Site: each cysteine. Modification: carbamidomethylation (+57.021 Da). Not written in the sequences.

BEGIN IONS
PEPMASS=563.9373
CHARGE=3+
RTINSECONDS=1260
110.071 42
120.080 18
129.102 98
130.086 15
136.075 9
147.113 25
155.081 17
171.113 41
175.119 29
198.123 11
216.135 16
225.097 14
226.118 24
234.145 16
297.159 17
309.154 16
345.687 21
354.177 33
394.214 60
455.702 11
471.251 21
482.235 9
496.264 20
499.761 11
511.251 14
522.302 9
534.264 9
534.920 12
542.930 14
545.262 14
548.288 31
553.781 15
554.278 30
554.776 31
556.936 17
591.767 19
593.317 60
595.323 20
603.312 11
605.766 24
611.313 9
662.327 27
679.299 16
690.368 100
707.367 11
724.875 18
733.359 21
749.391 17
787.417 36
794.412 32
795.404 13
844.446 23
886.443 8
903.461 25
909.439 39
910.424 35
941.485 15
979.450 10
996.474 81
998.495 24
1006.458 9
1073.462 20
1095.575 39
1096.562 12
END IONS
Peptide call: SHERDGVEYHFVSK - 99%
PTMs: none
Molecular formula: C74H108N22O24
Calculated mass: 1688.7907 Da
Backbone bonds with an ion: 8 of 13
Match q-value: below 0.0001
Measured neutral mass: 1688.790 Da
Order not shown by the fragments: S1-H2, E3-V7
Matched peaks: imm H 110.07; imm F 120.08; y1-H2O 129.10; y1-NH3 130.09; imm Y 136.08; y1 147.11; y2-H2O 216.14; b2 225.10; y2 234.15; b8²⁺ 455.70; b10²⁺ 605.77; b11²⁺ 679.30; y12²⁺ 733.36; y7 909.44; b9 1073.46

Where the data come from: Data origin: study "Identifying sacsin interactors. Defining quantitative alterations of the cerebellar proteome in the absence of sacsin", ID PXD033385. Organisms in this study: Homo sapiens and Mus musculus. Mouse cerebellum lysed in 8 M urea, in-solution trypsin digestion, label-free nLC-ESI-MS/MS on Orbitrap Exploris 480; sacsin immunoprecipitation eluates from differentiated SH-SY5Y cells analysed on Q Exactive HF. Peptides were generated by digestion with trypsin. Fragmentation used: HCD.